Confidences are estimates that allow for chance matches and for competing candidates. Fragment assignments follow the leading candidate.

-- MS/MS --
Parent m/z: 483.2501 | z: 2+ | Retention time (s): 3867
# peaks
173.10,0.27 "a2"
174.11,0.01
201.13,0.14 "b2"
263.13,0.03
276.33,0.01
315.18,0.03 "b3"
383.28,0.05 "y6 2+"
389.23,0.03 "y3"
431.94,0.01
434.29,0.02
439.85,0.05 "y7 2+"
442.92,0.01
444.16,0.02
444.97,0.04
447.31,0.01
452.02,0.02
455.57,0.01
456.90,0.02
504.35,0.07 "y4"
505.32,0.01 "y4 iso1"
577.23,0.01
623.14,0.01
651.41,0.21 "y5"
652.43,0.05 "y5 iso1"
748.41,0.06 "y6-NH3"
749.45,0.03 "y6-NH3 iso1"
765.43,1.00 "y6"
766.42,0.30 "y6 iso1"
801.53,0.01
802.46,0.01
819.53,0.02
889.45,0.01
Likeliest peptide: SLNFDLEK
Match confidence: firm, 99%
Next best: none found
Precursor error: -0.9 ppm
Matched intensity: 89%
Bonds covered: 5 of 7
Protein: DNA topoisomerase (ATP-hydrolyzing) (gyrA, Q600B1)
Taxon: Mesomycoplasma hyopneumoniae
Precursor neutral mass: 964.486 Da

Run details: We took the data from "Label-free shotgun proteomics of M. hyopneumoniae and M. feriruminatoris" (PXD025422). Organisms in this study: Mesomycoplasma hyopneumoniae 232 and Mycoplasma feriruminatoris. Recorded for this sample: strain: 232; material: cells; medium: Hayflick medium without glucose with 0.5% sodium pyruvate; time: 48 h growth. Proteins were subjected to digestion with trypsin. Spectra were acquired by CID fragmentation; the instrument was LTQ Orbitrap Velos. Fragment tolerance: 0.5 m/z.